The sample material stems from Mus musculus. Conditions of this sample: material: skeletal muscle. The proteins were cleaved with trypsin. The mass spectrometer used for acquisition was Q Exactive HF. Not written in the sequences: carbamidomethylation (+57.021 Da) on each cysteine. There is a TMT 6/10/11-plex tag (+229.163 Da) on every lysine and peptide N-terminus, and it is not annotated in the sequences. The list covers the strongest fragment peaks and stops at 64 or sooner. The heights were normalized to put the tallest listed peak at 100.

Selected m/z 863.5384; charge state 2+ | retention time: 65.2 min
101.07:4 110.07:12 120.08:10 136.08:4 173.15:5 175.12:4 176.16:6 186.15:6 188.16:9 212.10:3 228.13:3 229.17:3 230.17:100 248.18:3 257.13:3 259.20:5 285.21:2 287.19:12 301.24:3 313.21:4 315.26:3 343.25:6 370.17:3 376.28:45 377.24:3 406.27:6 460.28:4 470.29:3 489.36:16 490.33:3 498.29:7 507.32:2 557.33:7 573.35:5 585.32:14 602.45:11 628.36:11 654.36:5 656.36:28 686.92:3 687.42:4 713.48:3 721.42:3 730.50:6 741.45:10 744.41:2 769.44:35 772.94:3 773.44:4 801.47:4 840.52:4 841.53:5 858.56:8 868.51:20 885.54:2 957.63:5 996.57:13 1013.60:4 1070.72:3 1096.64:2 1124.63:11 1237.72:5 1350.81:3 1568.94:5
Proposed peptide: GPNSALVQQLIK
Confidence: very strong
Molecular formula: C72[13C]8H138N18[15N]2O21 | Error: +3.9 ppm | Share of listed intensity explained: 74% | Backbone bonds with an ion: 10 of 11 | Protein: Serine/threonine-protein phosphatase 6 regulatory subunit 3 (Ppp6r3, Q922D4) | Position in protein: 475-486 | Organism: Mus musculus | Observed mass: 1725.062 Da | Stretches of unproven order: P2-N3
Peak labels: 376.28 [y1+]; 489.36 [y2+]; 602.45 [y3+]; 730.50 [y4+]; 858.56 [y5+]; 957.63 [y6+]; 1070.72 [y7+]; 287.19 [b1+]; 498.29 [b3+]; 585.32 [b4+]; 656.36 [b5+]; 769.44 [b6+]; 868.51 [b7+]; 996.57 [b8+]; 1124.63 [b9+]; 1237.72 [b10+]; 1350.81 [b11+]; 713.48 [y4-NH3+]; 841.53 [y5-NH3+]; 259.20 [a1+]; 470.29 [a3+]; 557.33 [a4+]; 628.36 [a5+]; 741.45 [a6+]; 840.52 [a7+]; 1096.64 [a9+]; 212.10 [PN internal]; 228.13 [VQ internal]; 257.13 [QQ internal]; 370.17 [PNSA internal]; 101.07 [imm. Q]; 230.17 [tag ion]